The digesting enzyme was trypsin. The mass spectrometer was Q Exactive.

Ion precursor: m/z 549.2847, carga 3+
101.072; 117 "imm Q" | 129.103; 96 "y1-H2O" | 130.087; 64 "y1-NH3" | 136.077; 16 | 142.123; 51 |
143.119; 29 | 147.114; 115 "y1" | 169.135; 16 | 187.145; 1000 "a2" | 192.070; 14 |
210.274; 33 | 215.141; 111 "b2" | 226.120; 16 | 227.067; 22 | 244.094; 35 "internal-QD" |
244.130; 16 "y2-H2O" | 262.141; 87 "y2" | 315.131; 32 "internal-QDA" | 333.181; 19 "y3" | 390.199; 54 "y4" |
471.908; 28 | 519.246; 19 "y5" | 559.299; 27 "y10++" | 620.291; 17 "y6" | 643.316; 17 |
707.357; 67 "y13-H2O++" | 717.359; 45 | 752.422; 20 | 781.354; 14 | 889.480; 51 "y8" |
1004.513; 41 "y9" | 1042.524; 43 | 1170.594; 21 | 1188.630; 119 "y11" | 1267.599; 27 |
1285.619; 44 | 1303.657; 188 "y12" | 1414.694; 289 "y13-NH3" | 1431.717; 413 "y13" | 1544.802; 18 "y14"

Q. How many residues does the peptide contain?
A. 15 residues in total.

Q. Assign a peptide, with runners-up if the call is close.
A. TIQDAIDRLTEGADK
How sure: firm, 99%

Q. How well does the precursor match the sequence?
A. The calculated m/z comes out at 549.2846, for an error of +0.2 ppm.

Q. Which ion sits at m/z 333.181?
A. The ion y3 gives the peak at m/z 333.181; it corresponds to the last 3 residues (ADK), charge 1+.